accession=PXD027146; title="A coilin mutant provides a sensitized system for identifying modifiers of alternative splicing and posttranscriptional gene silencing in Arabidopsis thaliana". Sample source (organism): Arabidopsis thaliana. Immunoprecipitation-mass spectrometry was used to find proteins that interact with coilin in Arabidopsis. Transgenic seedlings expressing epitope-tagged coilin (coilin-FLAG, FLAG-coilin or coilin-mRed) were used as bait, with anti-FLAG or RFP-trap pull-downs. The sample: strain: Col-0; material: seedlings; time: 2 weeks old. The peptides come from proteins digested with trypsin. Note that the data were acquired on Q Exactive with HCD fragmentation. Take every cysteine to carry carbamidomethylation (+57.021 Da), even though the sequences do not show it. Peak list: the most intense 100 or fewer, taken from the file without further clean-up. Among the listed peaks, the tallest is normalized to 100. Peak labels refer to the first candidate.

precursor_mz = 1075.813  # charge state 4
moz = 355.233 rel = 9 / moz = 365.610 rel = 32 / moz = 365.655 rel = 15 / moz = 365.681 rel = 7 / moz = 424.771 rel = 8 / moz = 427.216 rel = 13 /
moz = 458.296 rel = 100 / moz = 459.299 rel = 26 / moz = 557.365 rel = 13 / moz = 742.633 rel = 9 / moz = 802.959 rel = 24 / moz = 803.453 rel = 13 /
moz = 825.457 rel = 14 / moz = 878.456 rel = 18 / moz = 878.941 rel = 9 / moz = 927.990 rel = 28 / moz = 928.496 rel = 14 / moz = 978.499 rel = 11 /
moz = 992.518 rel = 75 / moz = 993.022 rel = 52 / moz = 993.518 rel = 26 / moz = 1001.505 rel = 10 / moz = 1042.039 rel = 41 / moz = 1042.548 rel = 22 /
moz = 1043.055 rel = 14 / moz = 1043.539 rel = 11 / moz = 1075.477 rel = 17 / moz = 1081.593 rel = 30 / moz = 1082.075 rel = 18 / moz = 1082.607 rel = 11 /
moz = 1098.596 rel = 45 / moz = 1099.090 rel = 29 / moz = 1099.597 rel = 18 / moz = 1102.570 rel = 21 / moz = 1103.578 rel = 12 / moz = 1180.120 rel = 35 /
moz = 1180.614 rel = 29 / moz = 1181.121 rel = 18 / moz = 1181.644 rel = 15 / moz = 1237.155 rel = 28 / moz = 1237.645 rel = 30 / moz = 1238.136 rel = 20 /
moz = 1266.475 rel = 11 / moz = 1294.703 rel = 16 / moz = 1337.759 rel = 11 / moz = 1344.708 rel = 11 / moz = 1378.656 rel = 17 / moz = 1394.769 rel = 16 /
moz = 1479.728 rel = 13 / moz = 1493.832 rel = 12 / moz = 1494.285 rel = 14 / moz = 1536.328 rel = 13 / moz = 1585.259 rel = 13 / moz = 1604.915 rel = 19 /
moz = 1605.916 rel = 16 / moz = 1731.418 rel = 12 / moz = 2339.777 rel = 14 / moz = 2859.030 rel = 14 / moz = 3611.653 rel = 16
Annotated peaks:
y4	458.296
y5	557.365
y9	1001.505
y10	1102.570
b10	1081.593
b16^2	878.456
b17^2	927.990
b18^2	992.518
b19^2	1042.039
b20^2	1098.596
b21^2	1180.120
b22^2	1237.155
y26-17^2	1479.728
y4+i	459.299
b17^2+i	928.496
b18^2+i	993.022
b18^2+2i	993.518
b19^2+i	1042.548
b19^2+2i	1043.055
b20^2+i	1099.090
b20^2+2i	1099.597
y10+i	1103.578
b21^2+i	1180.614
b21^2+2i	1181.121
Peptide matches:
* RAQEAVVNGRPFSETLVEVLYNINEQLQTDDVDVPLTK, 0.90
Chemical formula: C188H303N51O64; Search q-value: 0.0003; Residues the ladder does not order: R1-R10, P11-L16, I23-Q28, D30-D33, P35-K38